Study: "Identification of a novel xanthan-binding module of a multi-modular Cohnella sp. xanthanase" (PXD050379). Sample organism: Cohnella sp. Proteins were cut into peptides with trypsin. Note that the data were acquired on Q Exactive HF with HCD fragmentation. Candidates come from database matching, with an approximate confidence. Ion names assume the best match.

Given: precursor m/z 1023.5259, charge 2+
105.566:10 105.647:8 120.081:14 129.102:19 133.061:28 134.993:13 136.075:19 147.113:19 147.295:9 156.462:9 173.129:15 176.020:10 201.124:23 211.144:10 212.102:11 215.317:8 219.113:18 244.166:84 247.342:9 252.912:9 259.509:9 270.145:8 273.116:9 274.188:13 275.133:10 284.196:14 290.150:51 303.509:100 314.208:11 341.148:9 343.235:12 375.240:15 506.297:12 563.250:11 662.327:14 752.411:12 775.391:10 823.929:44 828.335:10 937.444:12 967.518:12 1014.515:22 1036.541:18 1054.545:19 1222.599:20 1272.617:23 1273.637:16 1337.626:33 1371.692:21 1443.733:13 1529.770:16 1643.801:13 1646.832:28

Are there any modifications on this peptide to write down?
Yes, the peptide bears dioxidation on W9.

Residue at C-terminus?
K (lysine).

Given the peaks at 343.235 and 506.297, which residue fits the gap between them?
The interval measures 163.062 and matches tyrosine (Y), residue mass 163.063.

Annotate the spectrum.
| m/z | ion |
|---|---|
| 147.113 | y_1 +K |
| 244.166 | y_2 +P |
| 343.235 | y_3 +V |
| 506.297 | y_4 +Y |
| 967.518 | y_9 |
| 1054.545 | y_10 +S |
| 1272.617 | y_11 +W(+31.99) |
| 1371.692 | y_12 +V |
| 1529.770 | y_14 +SA |
| 1643.801 | y_15 +N |
| 219.113 | b_2 +FA |
| 290.150 | b_3 +A |
| 129.102 | y_1-H2O |
| 1036.541 | y_10-H2O |
| 1014.515 | precursor-H2O++ |
| 120.081 | immonium F |
| 136.075 | immonium Y |

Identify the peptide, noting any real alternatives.
FAALNSAVW(+31.99)SGGSFIYVPK [90%]

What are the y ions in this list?
y1, y2, y3, y4, y9, y10, y11, y12, y14 and y15.